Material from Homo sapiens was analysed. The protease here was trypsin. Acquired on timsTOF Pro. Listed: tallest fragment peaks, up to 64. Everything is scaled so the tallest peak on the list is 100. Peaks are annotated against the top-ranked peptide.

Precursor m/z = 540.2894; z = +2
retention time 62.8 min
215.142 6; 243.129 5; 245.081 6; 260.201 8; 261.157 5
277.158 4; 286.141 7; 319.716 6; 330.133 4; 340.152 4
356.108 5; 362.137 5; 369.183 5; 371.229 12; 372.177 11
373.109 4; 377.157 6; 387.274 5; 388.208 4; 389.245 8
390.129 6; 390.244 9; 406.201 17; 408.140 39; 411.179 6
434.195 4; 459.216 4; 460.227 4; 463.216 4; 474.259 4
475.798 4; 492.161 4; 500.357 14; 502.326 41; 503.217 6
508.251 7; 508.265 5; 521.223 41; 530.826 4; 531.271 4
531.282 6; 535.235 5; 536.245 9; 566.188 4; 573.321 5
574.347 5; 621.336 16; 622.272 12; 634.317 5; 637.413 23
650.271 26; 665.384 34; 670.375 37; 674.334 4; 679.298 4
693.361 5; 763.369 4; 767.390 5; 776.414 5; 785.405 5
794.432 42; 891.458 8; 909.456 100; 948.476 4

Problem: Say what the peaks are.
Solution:
y2: 260.201
b3: 286.141
y3-H2O: 371.229
y3: 389.245
internal-DEY-H2O: 390.129
internal-EYL: 406.201
internal-DEY: 408.140
y4: 502.326
internal-IDEY: 521.223
precursor-H2O^2+: 531.282
y5: 665.384
y6-H2O: 776.414
y6: 794.432
y7-H2O: 891.458
y7: 909.456

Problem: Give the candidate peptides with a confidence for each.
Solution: GIDEYLELK
Reliability: 99%

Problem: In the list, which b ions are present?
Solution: b3.

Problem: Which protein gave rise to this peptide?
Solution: Succinate-semialdehyde dehydrogenase, mitochondrial (ALDH5A1, P51649), residues 520 to 528.

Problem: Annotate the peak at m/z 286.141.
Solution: What appears at m/z 286.141 is b3, namely the first 3 residues (GID), charge 1+.

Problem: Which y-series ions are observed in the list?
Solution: y2, y3, y4, y5, y6 and y7.